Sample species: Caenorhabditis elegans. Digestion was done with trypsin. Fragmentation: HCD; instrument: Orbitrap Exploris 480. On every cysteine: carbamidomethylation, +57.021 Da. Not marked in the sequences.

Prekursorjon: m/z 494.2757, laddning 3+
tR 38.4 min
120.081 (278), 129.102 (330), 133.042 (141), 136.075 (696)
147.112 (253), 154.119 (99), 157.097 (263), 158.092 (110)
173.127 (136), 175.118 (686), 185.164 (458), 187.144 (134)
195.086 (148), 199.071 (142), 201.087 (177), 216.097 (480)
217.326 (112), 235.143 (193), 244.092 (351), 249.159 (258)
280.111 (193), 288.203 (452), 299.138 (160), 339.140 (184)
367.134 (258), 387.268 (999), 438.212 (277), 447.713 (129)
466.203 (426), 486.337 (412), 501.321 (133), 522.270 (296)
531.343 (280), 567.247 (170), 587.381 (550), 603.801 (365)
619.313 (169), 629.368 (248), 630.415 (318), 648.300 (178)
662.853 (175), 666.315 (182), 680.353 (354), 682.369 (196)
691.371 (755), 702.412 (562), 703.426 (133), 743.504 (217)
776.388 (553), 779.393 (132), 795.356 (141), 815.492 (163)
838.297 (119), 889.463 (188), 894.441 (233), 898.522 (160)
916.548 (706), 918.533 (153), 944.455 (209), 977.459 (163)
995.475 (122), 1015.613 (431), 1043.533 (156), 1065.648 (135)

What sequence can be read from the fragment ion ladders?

The precursor, m/z 494.2757 with charge state 3+, has neutral mass 1479.805 Da.

Stepping through the y ions from the C-terminus, beginning from water plus a proton (19.018):
y1 175.118: +156.100 = R
y2 288.203: +113.085 = L/I
y3 387.268: +99.065 = V
y4 486.337: +99.069 = V
y5 587.381: +101.044 = T
y6 702.412: +115.031 = D
y7 815.492: +113.080 = L/I
y8 916.548: +101.056 = T
y9 1015.613: +99.065 = V
From the final y ion to the full peptide (MH+): 465.20 = a stretch of undetermined residues

b-ion series, N-terminus onward, starting at 1.007 (a proton):
b ion 157.097: +156.090 = a gap (could be R, or G + V, in either order)
b ion 466.203: +309.106 = a stretch of undetermined residues
b ion 666.315: +200.112 = a gap (could be L/I + S, or T + V, in either order)
b ion 779.393: +113.078 = L/I
b ion 995.475: +216.082 = a gap (could be D + T, or E + S, in either order)

Combined: [gap 156.090][gap 309.106]VTLDTVVLR. These steps give only the mass of each gap. Any L could be I.

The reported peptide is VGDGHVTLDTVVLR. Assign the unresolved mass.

- VG: calculated 156.090, observed 156.090
- DGH: calculated 309.107, observed 309.106
Peptide mass: 1479.805 Da (calculated).

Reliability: confident
Explained peaks: 129.102: a2, 157.097: b2, 158.092: y1-NH3, 175.118: y1, 195.086: int GH, 288.203: y2, 367.134: int GDGH, 387.268: y3, 447.713: b9 2+, 466.203: b5, 486.337: y4, 587.381: y5, 648.300: b7-H2O, 662.853: y12 2+, 666.315: b7, 682.369: y13-H2O 2+, 691.371: y13 2+, 702.412: y6, 779.393: b8, 815.492: y7, 894.441: b9, 898.522: y8-H2O, 916.548: y8, 977.459: b10-H2O, 995.475: b10, 1015.613: y9